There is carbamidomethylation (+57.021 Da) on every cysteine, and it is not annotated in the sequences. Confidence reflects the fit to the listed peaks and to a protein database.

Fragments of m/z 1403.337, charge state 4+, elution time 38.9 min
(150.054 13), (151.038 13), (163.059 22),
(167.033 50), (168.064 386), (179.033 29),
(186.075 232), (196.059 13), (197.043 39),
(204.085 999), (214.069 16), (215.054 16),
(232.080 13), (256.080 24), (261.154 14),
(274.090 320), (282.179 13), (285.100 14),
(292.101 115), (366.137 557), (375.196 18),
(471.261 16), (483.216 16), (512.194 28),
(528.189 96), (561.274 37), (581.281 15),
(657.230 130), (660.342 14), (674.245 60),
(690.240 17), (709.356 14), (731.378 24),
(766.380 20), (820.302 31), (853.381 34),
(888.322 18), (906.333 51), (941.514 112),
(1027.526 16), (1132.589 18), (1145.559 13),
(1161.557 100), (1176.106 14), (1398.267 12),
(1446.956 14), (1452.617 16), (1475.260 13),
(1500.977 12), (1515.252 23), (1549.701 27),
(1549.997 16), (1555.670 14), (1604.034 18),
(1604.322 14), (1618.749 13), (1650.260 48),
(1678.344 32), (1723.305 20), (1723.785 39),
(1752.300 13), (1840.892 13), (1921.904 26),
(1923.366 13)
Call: none found
Measured neutral mass: 5609.319 Da

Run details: Proteolysis: trypsin. Fragmentation by HCD.